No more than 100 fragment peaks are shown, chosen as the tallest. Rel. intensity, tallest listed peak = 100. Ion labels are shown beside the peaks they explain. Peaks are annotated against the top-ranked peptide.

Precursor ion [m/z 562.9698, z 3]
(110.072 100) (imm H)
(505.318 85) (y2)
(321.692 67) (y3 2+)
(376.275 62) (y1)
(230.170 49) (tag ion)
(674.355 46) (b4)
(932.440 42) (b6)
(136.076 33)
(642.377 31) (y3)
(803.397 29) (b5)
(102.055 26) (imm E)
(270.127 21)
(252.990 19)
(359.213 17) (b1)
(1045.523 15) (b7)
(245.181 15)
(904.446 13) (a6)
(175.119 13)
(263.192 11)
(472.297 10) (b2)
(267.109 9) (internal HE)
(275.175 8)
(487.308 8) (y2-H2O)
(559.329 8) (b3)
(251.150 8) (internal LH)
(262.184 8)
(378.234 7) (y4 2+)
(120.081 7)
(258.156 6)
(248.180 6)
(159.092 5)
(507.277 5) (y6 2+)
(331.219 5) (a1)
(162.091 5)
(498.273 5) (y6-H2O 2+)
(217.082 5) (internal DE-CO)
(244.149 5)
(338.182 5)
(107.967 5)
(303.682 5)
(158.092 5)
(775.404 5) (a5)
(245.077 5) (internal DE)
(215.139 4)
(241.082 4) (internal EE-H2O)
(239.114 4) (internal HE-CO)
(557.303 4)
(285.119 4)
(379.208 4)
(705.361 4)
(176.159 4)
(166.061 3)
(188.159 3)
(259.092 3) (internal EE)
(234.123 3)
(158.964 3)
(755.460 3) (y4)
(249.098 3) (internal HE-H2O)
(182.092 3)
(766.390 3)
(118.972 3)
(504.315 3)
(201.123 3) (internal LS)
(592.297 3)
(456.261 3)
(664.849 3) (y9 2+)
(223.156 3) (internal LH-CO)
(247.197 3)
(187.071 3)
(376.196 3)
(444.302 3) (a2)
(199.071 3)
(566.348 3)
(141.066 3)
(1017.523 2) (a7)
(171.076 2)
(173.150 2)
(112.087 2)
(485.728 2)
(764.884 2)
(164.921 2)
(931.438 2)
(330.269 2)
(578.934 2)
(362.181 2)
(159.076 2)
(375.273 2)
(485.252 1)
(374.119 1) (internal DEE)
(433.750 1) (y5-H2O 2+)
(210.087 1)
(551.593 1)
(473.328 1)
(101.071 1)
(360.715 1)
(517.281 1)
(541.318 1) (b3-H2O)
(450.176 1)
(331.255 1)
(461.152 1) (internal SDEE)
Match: [TMT6plex]-ELSDEELHEK[TMT6plex]
Probability correct: 99%
Elemental formula: C67[13C]8H121N15[15N]2O26
Calculated mass: 1685.8878 Da
Precursor error: -0.1 ppm
Share of listed intensity explained: 71%
Bond coverage: 9 of 9
Source protein: Interferon-induced very large GTPase 1 (Gvin1, Q80SU7)
Position in protein: 1885-1894
Protein's organism: Mus musculus
Measured neutral mass: 1685.888 Da

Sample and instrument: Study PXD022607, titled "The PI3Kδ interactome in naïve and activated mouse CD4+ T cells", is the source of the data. Sampled organism(s): Mus musculus. enzyme=trypsin. Which instrument and fragmentation? Q Exactive Plus and HCD.